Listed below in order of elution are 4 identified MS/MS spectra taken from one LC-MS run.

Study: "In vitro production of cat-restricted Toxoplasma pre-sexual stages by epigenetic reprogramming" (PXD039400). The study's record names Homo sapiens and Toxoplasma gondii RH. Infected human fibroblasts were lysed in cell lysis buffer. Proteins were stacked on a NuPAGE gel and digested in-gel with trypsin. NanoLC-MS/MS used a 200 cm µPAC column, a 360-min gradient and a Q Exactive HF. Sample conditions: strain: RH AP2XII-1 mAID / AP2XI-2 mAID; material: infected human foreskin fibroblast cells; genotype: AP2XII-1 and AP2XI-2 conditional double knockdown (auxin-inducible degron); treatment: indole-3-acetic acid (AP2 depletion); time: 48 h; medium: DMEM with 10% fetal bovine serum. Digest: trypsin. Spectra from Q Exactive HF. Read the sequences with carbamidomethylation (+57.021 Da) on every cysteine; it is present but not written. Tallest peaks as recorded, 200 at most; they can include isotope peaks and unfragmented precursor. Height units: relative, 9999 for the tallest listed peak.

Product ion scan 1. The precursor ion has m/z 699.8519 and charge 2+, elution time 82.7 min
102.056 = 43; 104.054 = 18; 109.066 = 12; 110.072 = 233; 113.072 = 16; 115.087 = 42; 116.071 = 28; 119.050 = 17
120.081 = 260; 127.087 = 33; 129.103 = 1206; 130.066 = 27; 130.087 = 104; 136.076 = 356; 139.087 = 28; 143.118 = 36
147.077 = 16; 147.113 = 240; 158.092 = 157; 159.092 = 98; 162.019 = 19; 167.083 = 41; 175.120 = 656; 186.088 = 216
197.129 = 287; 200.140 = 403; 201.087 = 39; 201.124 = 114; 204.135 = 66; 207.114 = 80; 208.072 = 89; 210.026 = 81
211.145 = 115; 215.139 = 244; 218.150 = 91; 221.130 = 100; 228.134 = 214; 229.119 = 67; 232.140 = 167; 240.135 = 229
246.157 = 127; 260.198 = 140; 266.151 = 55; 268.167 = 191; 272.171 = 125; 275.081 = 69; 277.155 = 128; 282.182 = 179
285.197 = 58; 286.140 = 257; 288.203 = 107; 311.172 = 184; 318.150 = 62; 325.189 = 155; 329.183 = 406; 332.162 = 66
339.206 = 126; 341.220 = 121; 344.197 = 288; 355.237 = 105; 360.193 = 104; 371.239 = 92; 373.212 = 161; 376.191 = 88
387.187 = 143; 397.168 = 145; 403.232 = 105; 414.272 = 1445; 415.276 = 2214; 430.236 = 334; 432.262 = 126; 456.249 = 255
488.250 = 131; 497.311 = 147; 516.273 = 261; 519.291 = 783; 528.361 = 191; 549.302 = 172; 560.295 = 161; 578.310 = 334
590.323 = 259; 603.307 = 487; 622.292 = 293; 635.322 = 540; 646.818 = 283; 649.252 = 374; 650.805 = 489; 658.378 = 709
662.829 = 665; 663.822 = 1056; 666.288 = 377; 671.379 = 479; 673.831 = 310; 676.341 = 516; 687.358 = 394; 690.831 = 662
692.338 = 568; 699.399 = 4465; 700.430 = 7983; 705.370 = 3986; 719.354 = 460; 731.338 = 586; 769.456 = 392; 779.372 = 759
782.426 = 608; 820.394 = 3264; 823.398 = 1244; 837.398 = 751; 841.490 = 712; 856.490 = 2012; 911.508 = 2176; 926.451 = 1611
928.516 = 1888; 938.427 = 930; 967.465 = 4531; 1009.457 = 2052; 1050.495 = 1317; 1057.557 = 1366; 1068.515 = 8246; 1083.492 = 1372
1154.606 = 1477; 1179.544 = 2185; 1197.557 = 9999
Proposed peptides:
- AKETFDWSSVAR picked at isotope +2 | confident
Mods: none | Protein match: Uncharacterized protein (BN1205_033860, B9QG77) | Location: 273-284
Ions assigned:
102.056: Imm-E
120.081: Imm-F
158.092: y_1-NH3
159.092: Imm-W
175.120: y_1
200.140: b_2
246.157: y_2
311.172: b_3-H2O
329.183: b_3
430.236: b_4
432.262: y_4
519.291: y_5
687.358: y_6-H2O
705.370: y_6
820.394: y_7
967.465: y_8
1050.495: y_9-H2O
1068.515: y_9
1179.544: y_10-H2O
1197.557: y_10

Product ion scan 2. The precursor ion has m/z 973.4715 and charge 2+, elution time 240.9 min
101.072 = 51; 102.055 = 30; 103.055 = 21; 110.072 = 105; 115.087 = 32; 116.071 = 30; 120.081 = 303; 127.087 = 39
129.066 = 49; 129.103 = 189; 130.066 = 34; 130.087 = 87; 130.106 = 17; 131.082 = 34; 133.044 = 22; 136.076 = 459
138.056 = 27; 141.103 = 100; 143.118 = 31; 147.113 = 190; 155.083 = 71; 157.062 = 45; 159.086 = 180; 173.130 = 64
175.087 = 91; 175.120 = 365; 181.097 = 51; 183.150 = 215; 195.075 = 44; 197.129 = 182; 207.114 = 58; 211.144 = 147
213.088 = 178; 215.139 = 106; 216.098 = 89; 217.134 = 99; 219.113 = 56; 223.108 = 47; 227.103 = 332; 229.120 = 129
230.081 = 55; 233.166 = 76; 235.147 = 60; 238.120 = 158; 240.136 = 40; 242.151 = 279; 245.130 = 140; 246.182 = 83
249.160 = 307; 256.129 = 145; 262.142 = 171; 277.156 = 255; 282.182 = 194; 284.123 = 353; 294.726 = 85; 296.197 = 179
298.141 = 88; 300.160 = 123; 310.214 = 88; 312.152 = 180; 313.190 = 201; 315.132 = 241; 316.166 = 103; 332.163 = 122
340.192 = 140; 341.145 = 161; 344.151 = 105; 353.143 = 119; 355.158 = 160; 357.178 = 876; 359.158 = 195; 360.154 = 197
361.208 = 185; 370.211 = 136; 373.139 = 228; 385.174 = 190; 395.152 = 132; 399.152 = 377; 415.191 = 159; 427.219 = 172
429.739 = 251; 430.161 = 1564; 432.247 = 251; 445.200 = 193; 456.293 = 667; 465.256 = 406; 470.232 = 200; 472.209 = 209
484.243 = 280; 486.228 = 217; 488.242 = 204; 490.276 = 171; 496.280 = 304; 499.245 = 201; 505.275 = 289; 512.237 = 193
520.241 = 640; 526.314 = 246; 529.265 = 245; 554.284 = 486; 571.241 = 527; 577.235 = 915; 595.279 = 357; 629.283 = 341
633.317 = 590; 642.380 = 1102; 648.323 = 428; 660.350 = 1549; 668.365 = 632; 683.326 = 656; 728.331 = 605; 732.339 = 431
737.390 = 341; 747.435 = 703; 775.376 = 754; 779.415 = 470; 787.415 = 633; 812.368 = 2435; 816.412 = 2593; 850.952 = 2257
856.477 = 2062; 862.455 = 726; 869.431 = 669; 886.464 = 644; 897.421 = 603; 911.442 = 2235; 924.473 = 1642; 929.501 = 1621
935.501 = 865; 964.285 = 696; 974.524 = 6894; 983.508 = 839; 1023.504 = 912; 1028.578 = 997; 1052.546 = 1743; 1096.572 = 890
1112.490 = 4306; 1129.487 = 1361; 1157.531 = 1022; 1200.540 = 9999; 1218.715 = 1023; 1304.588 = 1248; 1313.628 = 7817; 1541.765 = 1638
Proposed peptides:
- YLQDLLAW[+31.9898]VEENQHR | fairly confident
Mods: dioxidation on W8 | Protein match: Plectin (PLEC, Q15149) | Location: 661-675
Ions assigned:
101.072: Imm-Q
102.055: Imm-E
110.072: Imm-H
136.076: Imm-Y
175.120: y_1
229.120: internal-DL
242.151: internal-LQ
249.160: a_2
277.156: b_2
357.178: internal-LQD
373.139: internal-EEN
472.209: internal-VEEN
520.241: b_4
554.284: y_4
633.317: b_5
648.323: y_10-H2O++
683.326: y_5
812.368: y_6
911.442: y_7
1112.490: y_8-NH3
1200.540: y_9
1313.628: y_10

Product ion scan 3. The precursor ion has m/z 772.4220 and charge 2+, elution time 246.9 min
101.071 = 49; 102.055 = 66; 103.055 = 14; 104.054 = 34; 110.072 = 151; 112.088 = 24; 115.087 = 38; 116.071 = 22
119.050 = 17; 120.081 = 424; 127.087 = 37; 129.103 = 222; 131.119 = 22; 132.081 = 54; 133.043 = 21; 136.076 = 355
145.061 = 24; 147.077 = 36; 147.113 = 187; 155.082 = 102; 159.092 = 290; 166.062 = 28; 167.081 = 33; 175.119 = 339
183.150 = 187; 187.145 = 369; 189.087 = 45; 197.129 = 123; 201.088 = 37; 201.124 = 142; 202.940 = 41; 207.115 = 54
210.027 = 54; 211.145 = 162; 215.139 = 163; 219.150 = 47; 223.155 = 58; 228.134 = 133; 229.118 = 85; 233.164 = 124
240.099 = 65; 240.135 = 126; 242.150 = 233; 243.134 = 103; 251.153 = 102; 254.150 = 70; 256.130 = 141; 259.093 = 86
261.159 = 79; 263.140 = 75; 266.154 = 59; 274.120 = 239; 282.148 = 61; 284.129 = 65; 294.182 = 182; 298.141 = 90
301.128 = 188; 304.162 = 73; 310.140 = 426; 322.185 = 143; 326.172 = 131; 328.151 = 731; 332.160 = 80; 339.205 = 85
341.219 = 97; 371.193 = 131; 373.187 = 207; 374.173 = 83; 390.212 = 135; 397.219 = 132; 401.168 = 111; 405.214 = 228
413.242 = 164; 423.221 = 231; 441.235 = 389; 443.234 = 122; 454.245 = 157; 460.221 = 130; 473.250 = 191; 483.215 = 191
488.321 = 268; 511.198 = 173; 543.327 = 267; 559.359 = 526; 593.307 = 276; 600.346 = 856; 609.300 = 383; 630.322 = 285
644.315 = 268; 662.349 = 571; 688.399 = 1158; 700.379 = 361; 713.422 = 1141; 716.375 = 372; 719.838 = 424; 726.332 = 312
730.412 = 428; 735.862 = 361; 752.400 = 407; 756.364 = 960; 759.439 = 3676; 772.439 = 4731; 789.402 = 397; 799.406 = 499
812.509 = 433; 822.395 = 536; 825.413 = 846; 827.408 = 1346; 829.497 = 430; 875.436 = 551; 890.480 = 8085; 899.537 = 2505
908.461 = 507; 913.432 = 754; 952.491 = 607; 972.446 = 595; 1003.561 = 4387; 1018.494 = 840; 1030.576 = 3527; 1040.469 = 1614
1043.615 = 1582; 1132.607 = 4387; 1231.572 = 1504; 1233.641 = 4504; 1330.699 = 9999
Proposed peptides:
- LVGGWMSVLGPASLR picked at isotope +1 | fairly confident
Mods: none | Protein match: Histone lysine methyltransferase, SET, putative (BN1205_071970, B9QAP3) | Location: 272-286
Ions assigned:
104.054: Imm-M
112.088: Imm-R-NH3
159.092: Imm-W
175.119: y_1
256.130: internal-PAS
339.205: internal-LGPA
543.327: y_5
600.346: y_6
644.315: b_6
713.422: y_7
812.509: y_8
899.537: y_9
1030.576: y_10
1330.699: y_13

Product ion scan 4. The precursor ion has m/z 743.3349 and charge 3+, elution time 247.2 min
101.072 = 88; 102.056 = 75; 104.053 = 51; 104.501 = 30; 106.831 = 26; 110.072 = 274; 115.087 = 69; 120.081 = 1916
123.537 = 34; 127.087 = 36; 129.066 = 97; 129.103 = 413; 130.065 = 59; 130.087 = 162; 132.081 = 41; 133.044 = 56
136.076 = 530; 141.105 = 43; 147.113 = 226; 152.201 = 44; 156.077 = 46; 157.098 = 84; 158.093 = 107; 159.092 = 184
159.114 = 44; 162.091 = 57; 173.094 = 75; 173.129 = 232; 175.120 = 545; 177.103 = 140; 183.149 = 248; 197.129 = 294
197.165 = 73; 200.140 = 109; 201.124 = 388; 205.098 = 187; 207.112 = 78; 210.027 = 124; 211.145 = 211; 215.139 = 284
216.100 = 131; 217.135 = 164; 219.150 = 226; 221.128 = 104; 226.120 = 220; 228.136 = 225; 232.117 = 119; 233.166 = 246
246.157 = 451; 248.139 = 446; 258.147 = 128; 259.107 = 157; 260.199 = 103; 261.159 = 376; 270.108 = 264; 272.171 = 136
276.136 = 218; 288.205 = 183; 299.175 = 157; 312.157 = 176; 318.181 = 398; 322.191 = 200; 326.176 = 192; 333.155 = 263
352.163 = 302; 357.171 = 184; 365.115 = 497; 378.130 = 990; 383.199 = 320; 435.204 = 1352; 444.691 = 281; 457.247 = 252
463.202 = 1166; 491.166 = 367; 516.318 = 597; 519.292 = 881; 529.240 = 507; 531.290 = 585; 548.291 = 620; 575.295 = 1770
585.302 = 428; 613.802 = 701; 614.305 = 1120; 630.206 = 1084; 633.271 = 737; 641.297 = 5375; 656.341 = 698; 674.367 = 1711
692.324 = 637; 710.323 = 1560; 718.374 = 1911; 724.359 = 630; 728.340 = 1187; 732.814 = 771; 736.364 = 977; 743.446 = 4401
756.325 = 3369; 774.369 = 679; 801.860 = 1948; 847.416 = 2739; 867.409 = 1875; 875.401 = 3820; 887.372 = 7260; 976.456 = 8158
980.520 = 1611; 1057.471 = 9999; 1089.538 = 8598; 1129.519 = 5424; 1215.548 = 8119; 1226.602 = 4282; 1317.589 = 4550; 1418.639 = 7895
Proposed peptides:
- DDFVFMMNHLEESDEVLR picked at isotope +2 | confident
Mods: none | Protein match: Uncharacterized protein (BN1205_080810, A0A125YTG1) | Location: 476-493
Ions assigned:
102.056: Imm-E
104.053: Imm-M
110.072: Imm-H
120.081: Imm-F
158.093: y_1-NH3
175.120: y_1
288.205: y_2
378.130: b_3
516.318: y_4
613.802: y_10++
614.305: y_5-NH3
718.374: y_6
801.860: y_13++
847.416: y_7
875.401: y_14++
976.456: y_8
1089.538: y_9
1226.602: y_10